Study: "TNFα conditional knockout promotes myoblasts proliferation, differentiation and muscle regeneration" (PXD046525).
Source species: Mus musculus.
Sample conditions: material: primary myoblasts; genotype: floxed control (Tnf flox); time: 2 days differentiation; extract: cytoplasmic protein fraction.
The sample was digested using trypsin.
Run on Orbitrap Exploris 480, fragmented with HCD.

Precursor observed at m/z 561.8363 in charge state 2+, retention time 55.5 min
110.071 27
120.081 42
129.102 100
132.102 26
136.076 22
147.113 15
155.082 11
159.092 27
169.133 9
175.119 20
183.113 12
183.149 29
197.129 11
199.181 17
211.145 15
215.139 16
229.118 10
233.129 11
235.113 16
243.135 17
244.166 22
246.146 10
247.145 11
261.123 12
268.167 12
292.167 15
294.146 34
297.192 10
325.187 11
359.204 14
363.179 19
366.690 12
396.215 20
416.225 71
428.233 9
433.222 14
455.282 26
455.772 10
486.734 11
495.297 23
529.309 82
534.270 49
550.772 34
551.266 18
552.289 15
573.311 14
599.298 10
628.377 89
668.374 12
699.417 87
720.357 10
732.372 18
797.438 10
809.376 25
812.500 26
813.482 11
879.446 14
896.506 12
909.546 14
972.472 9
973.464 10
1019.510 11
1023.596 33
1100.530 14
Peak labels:
* 175.119 = y1 +R
* 359.204 = y3 +PS
* 416.225 = y4 +G
* 529.309 = y5 +L
* 628.377 = y6 +V
* 699.417 = y7 +A
* 812.500 = y8 +L
* 909.546 = y9 +P
* 455.282 = y9^2
* 1023.596 = y11 +GG
* 495.297 = b6
* 129.102 = a2
* 155.082 = internal-GP
* 183.149 = internal-PL-28
* 211.145 = internal-PL
* 268.167 = internal-GPL
* 325.187 = internal-GGPL
Rank 1: VGGPLAVLGPSR (0.99)
Modifications: none; Chemical formula: C50H87N15O14; Theoretical neutral mass: 1121.6557 Da; Mass error: +2.1 ppm; Intensity explained: 46%; Bonds covered: 9 of 11; Species: Mus musculus